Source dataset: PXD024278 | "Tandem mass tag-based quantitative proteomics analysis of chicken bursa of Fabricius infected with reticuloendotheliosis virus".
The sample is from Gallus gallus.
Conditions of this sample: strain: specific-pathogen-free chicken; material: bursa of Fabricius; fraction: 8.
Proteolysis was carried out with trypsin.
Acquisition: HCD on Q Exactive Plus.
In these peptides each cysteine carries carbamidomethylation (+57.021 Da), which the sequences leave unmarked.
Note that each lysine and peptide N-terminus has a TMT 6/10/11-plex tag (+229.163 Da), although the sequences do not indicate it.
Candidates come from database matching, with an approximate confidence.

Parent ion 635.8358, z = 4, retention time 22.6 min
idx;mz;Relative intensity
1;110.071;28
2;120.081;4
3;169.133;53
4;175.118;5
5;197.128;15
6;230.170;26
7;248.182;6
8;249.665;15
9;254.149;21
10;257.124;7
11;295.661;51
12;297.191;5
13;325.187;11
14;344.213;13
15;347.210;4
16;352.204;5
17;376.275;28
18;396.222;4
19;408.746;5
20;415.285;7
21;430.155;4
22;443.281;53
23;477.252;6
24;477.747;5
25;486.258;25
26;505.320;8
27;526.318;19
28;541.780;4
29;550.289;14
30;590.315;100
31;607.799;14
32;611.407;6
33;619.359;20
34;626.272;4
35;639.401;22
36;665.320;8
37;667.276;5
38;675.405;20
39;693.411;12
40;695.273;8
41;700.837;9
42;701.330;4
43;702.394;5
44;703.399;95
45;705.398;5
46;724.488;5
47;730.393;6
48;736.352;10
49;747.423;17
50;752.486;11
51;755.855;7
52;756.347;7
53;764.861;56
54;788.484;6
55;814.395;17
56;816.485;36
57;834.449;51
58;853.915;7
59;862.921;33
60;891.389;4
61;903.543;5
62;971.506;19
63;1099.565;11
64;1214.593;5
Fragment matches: y1 +K = 376.28, y2 +E = 505.32, y3 +N = 619.36, y4 +Q = 747.42, y5 +S = 834.45, y6 +H = 971.51, y6(2+) = 486.26, y8 +GA = 1099.57, y8(2+) = 550.29, y9 +D = 1214.59, y9(2+) = 607.80, y10(2+) +D = 665.32, y11(2+) +A = 700.84, y12(2+) +A = 736.35, y13(2+) +G = 764.86, y14(2+) +V = 814.40, y15(2+) +P = 862.92, b1 +N = 344.21, b2 +V = 443.28, b3 +M[+15.9949] = 590.32, b4 +L = 703.40, b5 +L = 816.49, y4-NH3 = 730.39, y6-H2O(2+) = 477.25, y6-NH3(2+) = 477.75, y8-NH3(2+) = 541.78, y13-H2O(2+) = 755.86, y13-NH3(2+) = 756.35, y15-H2O(2+) = 853.92, b3-CH4SO = 526.32, b4-CH4SO = 639.40, b5-CH4SO = 752.49, a2 = 415.29, a4 = 675.41, a5 = 788.48, internal-PV-CO = 169.13, internal-PV = 197.13, internal-PVG = 254.15, internal-PVGA = 325.19, internal-PVGAA = 396.22, immonium H = 110.07, tag ion = 230.17
Likeliest peptide: NVM[+15.9949]LLPVGAADDGAHSQNEK (confident)
Mods: oxidation on M3 | Precursor mass error: +1.4 ppm | Measured neutral mass: 2539.314 Da